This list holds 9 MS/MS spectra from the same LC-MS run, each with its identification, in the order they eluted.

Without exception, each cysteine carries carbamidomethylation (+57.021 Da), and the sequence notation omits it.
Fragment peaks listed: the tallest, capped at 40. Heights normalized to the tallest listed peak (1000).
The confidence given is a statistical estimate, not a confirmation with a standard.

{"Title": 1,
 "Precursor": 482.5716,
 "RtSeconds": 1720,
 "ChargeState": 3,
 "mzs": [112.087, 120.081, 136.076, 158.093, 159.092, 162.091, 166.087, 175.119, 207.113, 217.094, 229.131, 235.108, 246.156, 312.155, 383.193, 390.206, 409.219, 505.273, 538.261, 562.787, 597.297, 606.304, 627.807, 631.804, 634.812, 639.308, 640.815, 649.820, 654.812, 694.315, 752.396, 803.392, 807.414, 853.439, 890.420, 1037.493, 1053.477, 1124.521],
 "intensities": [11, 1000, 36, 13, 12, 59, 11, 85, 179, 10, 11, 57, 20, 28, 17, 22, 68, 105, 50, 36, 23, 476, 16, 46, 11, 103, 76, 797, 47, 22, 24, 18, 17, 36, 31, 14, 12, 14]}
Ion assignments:
ion	m/z
imm R-17	112.087
imm F	120.081
imm Y	136.076
y1-17	158.093
y1	175.119
a2	207.113
b2-18	217.094
y2-17	229.131
b2	235.108
y2	246.156
y3	409.219
y8^2	505.273
y4	538.261
y9^2	562.787
y10-18^2	597.297
y10^2	606.304
y5	639.308
y11-18^2	640.815
y11^2	649.820
b6	694.315
y6	752.396
y7	853.439
b9	1037.493
Best hit: FSSDRTITEYAR - near certain

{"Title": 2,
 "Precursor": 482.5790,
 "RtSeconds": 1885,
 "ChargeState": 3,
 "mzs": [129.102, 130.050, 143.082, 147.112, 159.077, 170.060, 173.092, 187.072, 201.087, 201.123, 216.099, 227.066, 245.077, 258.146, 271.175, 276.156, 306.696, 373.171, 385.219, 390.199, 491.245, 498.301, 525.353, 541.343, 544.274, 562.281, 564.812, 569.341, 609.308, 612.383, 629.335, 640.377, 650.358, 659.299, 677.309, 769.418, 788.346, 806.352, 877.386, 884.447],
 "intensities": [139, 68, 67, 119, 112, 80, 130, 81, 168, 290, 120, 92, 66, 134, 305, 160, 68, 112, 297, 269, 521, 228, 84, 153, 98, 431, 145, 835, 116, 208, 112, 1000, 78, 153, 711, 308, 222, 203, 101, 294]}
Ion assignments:
ion	m/z
y1-18	129.102
int(AA)	143.082
y1	147.112
int(DA-28)	159.077
int(AT)	173.092
int(DA)	187.072
int(AE)	201.087
a2	201.123
int(TN)	216.099
int(ED-18)	227.066
int(ED)	245.077
y2-18	258.146
y2	276.156
y3-17	373.171
b3	385.219
y3	390.199
y4	491.245
b4	498.301
a5	541.343
y5-18	544.274
y5	562.281
b5	569.341
y11^2	609.308
a6	612.383
b6	640.377
y6-18	659.299
y6	677.309
b7	769.418
y7-18	788.346
y7	806.352
y8	877.386
b8	884.447
Best hit: DLRLAAEDATNEK - near certain

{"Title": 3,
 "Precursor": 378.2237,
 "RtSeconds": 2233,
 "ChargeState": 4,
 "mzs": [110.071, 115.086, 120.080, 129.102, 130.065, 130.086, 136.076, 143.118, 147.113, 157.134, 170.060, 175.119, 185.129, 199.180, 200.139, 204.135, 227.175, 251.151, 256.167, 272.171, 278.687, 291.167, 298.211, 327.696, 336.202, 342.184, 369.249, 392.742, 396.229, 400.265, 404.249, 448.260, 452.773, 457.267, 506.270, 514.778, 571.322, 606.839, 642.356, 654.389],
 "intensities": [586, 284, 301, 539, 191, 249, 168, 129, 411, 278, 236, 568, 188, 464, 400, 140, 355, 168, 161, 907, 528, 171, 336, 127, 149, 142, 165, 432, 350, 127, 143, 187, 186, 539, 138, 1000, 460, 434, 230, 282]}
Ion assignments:
ion	m/z
int(LA-28)	157.134
y1	175.119
int(LA)	185.129
a2	199.180
b2	227.175
int(LAA)	256.167
y4^2	278.687
b3	298.211
y5^2	336.202
b4	369.249
y6^2	392.742
y3	400.265
y7-18^2	448.260
y7^2	457.267
y8^2	514.778
y9^2	571.322
y10^2	606.839
y11^2	642.356
Best hit: LLAAIDEIDRPKR - near certain

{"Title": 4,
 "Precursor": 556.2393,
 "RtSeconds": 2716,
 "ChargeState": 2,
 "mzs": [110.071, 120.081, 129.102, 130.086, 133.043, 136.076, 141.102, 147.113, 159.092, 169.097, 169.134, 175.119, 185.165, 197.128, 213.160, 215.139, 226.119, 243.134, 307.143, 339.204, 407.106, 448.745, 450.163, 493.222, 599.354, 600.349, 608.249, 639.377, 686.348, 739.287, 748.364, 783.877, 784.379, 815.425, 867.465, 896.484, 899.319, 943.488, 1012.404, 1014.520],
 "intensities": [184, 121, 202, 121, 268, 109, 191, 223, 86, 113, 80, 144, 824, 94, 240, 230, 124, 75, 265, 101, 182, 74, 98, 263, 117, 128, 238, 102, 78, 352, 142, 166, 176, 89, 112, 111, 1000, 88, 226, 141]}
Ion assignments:
ion	m/z
y1-18	129.102
y1-17	130.086
imm C(cam)	133.043
y1	147.113
imm W	159.092
a2	185.165
b2	213.160
y2	307.143
int(CMD)	407.106
y6^2	450.163
y3	493.222
y4	608.249
y5	739.287
y6	899.319
y7	1012.404
Best hit: VLCMDWCK - near certain

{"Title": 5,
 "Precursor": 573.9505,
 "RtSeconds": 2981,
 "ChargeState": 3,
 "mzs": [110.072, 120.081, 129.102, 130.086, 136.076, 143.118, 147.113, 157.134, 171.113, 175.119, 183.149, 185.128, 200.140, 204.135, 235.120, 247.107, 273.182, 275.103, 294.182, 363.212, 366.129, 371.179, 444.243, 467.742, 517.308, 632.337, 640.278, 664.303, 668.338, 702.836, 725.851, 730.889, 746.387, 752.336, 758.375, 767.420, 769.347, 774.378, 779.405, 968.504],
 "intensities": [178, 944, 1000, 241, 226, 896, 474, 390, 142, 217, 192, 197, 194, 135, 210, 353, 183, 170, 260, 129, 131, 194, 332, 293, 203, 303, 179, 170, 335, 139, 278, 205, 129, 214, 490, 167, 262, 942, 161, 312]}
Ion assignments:
ion	m/z
imm H	110.072
imm F	120.081
y1-18	129.102
y1-17	130.086
imm Y	136.076
y1	147.113
a2	247.107
b2	275.103
y2	294.182
int(PHK)	363.212
int(SYD)	366.129
y6-17^2	371.179
y11^3	444.243
b11^2	664.303
b6	752.336
y6	758.375
y8	968.504
Best hit: [-17.0265]-QYDPHKPISYDVFK - very likely
Further peaks fit a co-eluting peptide: GIPDDRDGLFDTIQR (3+, m/z 573.29): b2 171.113, y1 175.119, y4 517.308, y5 632.337, b7 769.347, y6 779.405

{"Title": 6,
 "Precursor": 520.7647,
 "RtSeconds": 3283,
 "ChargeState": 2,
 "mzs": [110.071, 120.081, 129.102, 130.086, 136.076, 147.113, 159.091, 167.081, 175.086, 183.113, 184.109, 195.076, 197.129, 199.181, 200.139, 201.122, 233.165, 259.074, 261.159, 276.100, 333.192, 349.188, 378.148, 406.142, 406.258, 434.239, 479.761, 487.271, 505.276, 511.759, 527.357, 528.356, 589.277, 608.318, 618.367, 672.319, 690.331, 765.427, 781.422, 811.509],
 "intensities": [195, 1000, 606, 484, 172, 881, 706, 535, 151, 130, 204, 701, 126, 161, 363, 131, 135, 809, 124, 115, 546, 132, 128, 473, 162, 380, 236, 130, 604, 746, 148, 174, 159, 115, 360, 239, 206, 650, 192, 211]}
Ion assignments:
ion	m/z
imm F	120.081
y1-18	129.102
y1-17	130.086
y1	147.113
imm W	159.091
int(FL-28)	233.165
b2-17	259.074
int(FL)	261.159
b2	276.100
y2	333.192
b3-17	406.142
y3	434.239
y4-18	487.271
y4	505.276
parent-18^2	511.759
b5-18	589.277
b6-18	690.331
y6	765.427
Best hit: QM[+15.9949]FLATWK - near certain

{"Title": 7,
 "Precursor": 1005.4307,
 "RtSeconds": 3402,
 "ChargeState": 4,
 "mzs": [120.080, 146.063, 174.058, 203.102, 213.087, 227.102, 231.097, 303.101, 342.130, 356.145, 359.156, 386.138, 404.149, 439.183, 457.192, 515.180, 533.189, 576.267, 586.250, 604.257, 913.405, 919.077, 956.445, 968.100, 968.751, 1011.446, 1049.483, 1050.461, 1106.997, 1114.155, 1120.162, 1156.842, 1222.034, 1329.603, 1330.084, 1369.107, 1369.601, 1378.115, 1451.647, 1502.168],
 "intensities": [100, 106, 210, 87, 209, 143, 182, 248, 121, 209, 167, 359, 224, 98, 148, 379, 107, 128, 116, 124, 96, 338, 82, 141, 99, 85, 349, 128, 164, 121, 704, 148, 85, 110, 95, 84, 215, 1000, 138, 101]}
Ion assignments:
ion	m/z
imm F	120.080
a1	146.063
b1	174.058
b2	303.101
b3-18	386.138
b3	404.149
b4-18	515.180
b4	533.189
y24^3	919.077
y25^3	968.100
y8	1011.446
y19^2	1106.997
y29^3	1120.162
y21^2	1222.034
y23^2	1329.603
y24-18^2	1369.107
y24-17^2	1369.601
y24^2	1378.115
y25^2	1451.647
y26^2	1502.168
Best hit: [+42.0106]-METEQPEETFPNTETNGEFGERPAEDMEEEQAFK - very likely

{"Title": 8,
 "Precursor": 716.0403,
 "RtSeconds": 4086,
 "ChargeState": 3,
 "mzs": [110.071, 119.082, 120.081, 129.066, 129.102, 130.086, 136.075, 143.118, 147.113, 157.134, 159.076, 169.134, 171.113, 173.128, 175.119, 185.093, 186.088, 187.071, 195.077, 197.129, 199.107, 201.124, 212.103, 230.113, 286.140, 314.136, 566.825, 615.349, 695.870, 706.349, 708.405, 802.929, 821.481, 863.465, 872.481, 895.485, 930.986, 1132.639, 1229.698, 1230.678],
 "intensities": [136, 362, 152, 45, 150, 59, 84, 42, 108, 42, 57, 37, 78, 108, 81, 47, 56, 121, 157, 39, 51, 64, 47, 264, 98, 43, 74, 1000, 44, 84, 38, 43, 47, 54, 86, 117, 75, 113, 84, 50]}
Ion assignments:
ion	m/z
y1-18	129.102
y1-17	130.086
y1	147.113
a2	159.076
b2	187.071
b3	286.140
y12^2	695.870
y14^2	802.929
y16^2	895.485
y17^2	930.986
Best hit: GEVAGQTLSLM[+15.9949]EQLRGEALK - very likely

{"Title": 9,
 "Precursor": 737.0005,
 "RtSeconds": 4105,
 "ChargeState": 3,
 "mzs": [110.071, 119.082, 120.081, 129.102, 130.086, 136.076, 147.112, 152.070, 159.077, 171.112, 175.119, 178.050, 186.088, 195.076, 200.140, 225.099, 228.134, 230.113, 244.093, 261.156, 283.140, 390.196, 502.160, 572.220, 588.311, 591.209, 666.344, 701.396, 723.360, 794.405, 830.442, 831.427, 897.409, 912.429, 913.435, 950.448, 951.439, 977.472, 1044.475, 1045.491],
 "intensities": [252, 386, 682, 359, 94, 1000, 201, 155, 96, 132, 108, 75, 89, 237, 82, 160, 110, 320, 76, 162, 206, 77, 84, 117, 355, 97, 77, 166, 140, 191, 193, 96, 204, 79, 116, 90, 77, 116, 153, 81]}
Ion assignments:
ion	m/z
y1-18	129.102
y1-17	130.086
y1	147.112
b4^2	230.113
y3	261.156
y4	390.196
y11	977.472
Best hit: SDQKKEEEEEAAAAMATEGGK - very likely

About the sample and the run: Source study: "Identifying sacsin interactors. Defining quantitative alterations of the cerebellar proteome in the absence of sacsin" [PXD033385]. The study's record names Homo sapiens and Mus musculus. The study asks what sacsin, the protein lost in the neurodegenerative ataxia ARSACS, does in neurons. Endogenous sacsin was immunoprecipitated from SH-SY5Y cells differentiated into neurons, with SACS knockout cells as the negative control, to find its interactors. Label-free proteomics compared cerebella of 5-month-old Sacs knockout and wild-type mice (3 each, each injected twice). Sample conditions: strain: C57BL/6; material: cerebellum; genotype: wild type; extract: whole tissue lysate (8 M urea); method: Orbitrap Exploris 480. The digestion used trypsin. Fragmentation = HCD.